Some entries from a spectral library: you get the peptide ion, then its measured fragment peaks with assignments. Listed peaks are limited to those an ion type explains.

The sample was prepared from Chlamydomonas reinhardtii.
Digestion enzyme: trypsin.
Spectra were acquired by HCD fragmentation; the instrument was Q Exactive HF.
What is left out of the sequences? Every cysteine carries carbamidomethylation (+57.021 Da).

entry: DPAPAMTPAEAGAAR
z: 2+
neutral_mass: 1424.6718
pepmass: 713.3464
moz: [175.119,185.092,213.086,284.123,742.388,843.436,974.462,1045.506,1142.552]
int: [360,364,718,268,999,381,300,278,583]
assignment: ["y1+","a2+","b2+","b3+","y8+","y9+","y10+","y11+","y12+"]
Conf.: 99%

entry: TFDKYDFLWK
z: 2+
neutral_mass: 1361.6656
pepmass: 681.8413
moz: [120.081,129.102,130.086,136.076,147.113,159.092,221.128,244.129,249.123,263.103,316.165,333.192,364.149,376.187,426.166,446.277,593.346,708.374,770.336,871.435,917.403,999.523,1030.488,1114.556]
int: [404,486,259,53,318,730,999,180,144,74,92,368,72,54,123,63,83,71,65,151,59,59,54,130]
assignment: ["F immonium","y1-H2O+","y1-NH3+","Y immonium","y1+","W immonium","a2+","internal DK","b2+","internal FD","y2-NH3+","y2+","b3+","internal DFL","internal YDF","y3+","y4+","y5+","b6+","y6+","b7+","y7+","b8+","y8+"]
Conf.: 99%